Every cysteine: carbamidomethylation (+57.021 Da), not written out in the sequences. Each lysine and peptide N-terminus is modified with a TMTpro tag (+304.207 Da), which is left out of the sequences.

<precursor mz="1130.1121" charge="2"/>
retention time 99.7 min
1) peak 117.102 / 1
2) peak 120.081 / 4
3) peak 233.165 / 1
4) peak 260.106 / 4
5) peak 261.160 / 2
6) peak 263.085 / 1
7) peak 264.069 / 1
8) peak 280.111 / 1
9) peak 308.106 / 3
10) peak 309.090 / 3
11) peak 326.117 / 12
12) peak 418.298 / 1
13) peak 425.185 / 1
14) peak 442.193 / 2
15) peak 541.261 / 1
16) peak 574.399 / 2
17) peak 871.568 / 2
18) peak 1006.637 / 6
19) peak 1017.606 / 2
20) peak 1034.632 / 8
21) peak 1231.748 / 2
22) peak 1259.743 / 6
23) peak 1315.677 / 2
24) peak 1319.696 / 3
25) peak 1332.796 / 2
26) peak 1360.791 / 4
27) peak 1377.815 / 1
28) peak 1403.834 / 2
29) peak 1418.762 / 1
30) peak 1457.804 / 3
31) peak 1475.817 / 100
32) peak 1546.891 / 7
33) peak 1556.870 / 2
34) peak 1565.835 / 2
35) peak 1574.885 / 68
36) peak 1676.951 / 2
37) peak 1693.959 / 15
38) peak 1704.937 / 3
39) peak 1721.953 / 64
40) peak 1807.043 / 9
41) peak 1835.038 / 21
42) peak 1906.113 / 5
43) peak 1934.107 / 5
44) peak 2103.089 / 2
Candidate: LRPLSYPQTDVFLVCF
Confidence: 99%
Modifications: only the fixed ones
Chemical formula: C100[13C]7H164N22[15N]2O27S
Share of listed intensity explained: 94%
Bonds covered: 11 of 15
Protein match: Cell division control protein 42 homolog (Cdc42, Q8CFN2)
Protein positions: 67-82
Protein's organism: Rattus norvegicus
Observed mass: 2258.210 Da
Termini: one end was not made by the enzyme
Residues the ladder does not order: P3-S5, P7-Q8, C15-F16
Matched peaks: immonium F 120.081; int. FL-CO 233.165; int. VC 260.106; int. FL 261.160; y2-H2O 308.106; y2 326.117; b1 418.298; y3 425.185; int. PQTD 442.193; int. PQTDV 541.261; b2 574.399; b5 871.568; a6 1006.637; b6-NH3 1017.606; b6 1034.632; a8 1231.748; b8 1259.743; a9 1332.796; b9 1360.791; b10-H2O 1457.804; b10 1475.817; a11 1546.891; b11-H2O 1556.870; b11 1574.885; a12 1693.959; b12-NH3 1704.937; b12 1721.953; a13 1807.043; b13 1835.038; a14 1906.113; b14 1934.107

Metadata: Species of origin: Rattus norvegicus. Sample conditions: material: hippocampus; time: young adult (8 weeks old at start); tmt mix: ethanol gavage and water gavage rats; fraction: 15. Digested with trypsin. The experiment used Q Exactive HF as its mass spectrometer.